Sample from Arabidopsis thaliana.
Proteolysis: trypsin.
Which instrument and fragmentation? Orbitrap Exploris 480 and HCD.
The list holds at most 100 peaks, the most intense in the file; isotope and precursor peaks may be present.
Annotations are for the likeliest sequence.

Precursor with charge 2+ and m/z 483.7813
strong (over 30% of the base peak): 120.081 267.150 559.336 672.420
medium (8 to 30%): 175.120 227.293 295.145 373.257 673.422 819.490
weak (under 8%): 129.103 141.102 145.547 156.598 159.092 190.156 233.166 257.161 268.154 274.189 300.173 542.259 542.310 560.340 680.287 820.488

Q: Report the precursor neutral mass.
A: The expression (m/z − 1.00728) × 2 evaluates to 965.548 Da.

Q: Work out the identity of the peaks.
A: 120.081 is Imm-F | 159.092 is Imm-W | 175.120 is y1 | 257.161 is y2-NH3 | 267.150 is a2 | 268.154 is a2 isotope | 274.189 is y2 | 295.145 is b2 | 300.173 is int. LW | 373.257 is y3 | 542.310 is y4-NH3 | 559.336 is y4 | 560.340 is y4 isotope | 672.420 is y5 | 673.422 is y5 isotope | 819.490 is y6 | 820.488 is y6 isotope

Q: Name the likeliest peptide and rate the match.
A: FFLWVVR, probability 99%

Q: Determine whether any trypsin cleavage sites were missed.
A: None.

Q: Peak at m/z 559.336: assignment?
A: Peak m/z 559.336 -> y4: the last 4 residues (WVVR), charge 1+.

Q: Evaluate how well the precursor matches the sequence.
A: The calculated m/z comes out at 483.7816, for an error of -0.7 ppm.

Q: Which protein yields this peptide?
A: UDP-glycosyltransferase 74E1 (UGT74E1, P0C7P7), residues 301 to 307 (not unique: other genes encoding it, 3).